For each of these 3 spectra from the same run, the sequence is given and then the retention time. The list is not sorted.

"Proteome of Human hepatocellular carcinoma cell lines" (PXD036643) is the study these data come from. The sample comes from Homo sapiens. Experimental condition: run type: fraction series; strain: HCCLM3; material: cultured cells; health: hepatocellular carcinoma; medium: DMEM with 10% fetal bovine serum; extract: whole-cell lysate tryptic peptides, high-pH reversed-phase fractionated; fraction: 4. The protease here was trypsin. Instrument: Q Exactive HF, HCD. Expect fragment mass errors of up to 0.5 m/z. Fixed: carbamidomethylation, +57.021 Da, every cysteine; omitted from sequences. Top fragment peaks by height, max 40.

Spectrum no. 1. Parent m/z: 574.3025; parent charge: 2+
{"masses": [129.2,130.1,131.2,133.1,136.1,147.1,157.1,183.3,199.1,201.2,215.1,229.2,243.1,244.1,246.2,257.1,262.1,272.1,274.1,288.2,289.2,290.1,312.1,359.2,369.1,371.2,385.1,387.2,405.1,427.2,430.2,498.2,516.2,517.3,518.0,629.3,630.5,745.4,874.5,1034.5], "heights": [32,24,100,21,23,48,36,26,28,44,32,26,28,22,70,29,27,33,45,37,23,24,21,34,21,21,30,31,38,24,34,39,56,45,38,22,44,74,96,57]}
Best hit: LCEDLSALVK
Conf.: very high, 99%
Labelled peaks: y(8) = 874.5, y(7) = 745.4, y(2) = 246.2, y(9) = 1034.5, y(1) = 147.1, b(2) = 274.1, y(5) = 517.3, y(6) = 630.5, y(9)^2 or b(4) = 518.0, y(3) = 359.2, y(4) = 430.2, y(1)-H2O = 129.2, b(3)-H2O = 385.1, b(2)-NH3 = 257.1, y(2)-NH3 = 229.2
Recorded at 54.0 min

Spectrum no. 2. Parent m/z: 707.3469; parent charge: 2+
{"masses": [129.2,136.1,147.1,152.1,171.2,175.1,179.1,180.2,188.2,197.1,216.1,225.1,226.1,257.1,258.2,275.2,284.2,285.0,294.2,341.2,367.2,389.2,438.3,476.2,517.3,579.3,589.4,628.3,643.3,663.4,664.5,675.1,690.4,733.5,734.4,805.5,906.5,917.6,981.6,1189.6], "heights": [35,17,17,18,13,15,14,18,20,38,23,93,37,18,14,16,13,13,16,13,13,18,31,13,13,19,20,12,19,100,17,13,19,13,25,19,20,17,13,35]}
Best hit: HSPWTAAPQYQK
Conf.: very high, 99%
Labelled peaks: y(5) = 663.4, b(2) = 225.1, a(2) = 197.1, y(1)-H2O = 129.2, y(10) = 1189.6, y(3) = 438.3, y(6) = 734.4, y(8) = 906.5, y(7) = 805.5, y(2)-H2O = 257.1, y(1) = 147.1, immonium Y = 136.1, y(5) isotope = 664.5, y(2) = 275.2, a(3) = 294.2, b(7)-H2O = 733.5
Recorded at 28.5 min

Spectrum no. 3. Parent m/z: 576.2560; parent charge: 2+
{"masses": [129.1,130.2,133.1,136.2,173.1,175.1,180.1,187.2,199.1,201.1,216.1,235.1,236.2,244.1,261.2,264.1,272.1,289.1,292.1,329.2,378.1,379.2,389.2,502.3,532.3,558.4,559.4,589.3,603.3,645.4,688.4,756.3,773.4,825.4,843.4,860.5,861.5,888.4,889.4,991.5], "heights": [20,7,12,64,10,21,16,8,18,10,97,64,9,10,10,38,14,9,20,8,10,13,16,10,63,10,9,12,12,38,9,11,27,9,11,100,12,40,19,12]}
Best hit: CMSQIGWNR
Conf.: very high, 99%
Labelled peaks: y(7) = 860.5, y(4) = 532.3, y(5) = 645.4, a(2) = 264.1, y(6) = 773.4, y(1) = 175.1, b(2) = 292.1, y(2)-NH3 = 272.1, b(3) = 379.2, a(1) = 133.1, b(5)-NH3 = 603.3, y(8) = 991.5, y(7) isotope = 861.5, y(6)-NH3 = 756.3, y(7)-NH3 = 843.4, y(2) = 289.1
Recorded at 38.5 min